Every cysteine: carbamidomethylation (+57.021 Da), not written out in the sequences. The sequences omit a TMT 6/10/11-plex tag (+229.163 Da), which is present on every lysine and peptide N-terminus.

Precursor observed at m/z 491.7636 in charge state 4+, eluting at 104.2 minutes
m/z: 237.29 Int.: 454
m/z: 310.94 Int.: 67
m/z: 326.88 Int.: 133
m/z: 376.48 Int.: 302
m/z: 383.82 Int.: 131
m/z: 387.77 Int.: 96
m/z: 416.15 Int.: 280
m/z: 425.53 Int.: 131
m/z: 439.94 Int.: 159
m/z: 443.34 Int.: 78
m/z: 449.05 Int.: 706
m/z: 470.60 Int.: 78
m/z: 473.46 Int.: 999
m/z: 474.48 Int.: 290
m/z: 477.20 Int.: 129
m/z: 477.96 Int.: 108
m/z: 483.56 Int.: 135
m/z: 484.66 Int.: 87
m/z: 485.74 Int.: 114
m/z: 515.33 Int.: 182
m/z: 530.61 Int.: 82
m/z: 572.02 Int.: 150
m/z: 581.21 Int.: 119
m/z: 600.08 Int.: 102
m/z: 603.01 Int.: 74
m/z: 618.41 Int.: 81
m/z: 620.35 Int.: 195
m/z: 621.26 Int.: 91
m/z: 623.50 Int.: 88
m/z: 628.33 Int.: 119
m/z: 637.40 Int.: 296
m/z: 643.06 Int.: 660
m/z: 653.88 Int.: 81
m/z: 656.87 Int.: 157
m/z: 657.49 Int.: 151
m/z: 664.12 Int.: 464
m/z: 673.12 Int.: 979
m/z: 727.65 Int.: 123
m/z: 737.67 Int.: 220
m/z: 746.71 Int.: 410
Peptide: DGIHNLENIAFPK plus a calcium ion in place of two protons (+37.947 Da), site not determined (fairly high, 90%)
From protein: Proteasome subunit beta type-2 (Psmb2, Q9R1P3)
Precursor neutral mass: 1963.025 Da
Labelled peaks:
y2++	237.29
y3++	310.94
b4++	326.88
y1+	376.48
b5++	383.82
y2+	473.46
y2+ iso1	474.48
b3+	515.33
b8-H2O++	572.02
b8++	581.21
y8++	600.08
y3+	620.35
y3+ iso1	621.26
b9++	637.40
y9++	656.87
b10-H2O++	664.12
b10++	673.12
b11++	746.71

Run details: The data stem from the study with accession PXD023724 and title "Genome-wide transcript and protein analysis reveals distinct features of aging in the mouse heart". The sample under study is from Mus musculus. Recorded for this sample: strain: Diversity Outbred; material: heart; mixed in run: 10 mice of ages 6, 12 and 18 months, both sexes. For digestion, trypsin was used. Mass spectrometer Orbitrap Fusion, fragmentation CID. Expect fragment mass errors of up to 0.5 m/z.